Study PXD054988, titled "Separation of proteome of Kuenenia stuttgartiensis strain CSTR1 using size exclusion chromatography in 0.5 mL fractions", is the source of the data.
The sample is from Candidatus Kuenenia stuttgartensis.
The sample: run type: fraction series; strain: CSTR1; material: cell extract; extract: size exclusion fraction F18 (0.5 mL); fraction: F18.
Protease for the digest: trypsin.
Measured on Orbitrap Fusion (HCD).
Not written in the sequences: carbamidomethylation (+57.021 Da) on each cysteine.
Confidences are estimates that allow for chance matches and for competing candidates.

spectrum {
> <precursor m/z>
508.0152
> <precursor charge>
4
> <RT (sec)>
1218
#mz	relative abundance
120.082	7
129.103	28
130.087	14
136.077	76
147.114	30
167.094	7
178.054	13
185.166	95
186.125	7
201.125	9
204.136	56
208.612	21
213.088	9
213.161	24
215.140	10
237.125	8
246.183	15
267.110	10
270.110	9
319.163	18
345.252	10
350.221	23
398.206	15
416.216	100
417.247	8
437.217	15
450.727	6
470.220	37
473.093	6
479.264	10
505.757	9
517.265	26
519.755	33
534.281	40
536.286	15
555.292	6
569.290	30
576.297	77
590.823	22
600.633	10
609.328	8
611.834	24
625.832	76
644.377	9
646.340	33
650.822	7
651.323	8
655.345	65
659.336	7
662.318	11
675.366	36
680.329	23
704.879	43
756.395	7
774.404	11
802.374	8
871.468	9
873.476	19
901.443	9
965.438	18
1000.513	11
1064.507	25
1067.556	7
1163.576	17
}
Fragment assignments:
y(1)-H2O	129.103
y(1)-NH3	130.087
Y immonium	136.077
y(1)	147.114
a(2)	185.166
y(2)-H2O	186.125
y(2)	204.136
y(4) 2+	208.612
internal PD	213.088
b(2)	213.161
internal HE	267.110
internal PDG	270.110
y(3)	319.163
b(3)	350.221
y(4)-H2O	398.206
y(4)	416.216
b(4)	479.264
y(5)	517.265
b(10) 2+	576.297
b(11) 2+	625.832
y(6)-H2O	662.318
b(12) 2+	675.366
y(6)	680.329
Proposed sequence: VIHESSNLRDVVYTPDGK 0.99
Modifications: none; Theoretical neutral mass: 2028.0276 Da; Intensity explained: 54%; Bonds covered: 11 of 17; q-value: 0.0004; Precursor neutral mass: 2028.032 Da; Order taken from the database: V1-I2, S5-D10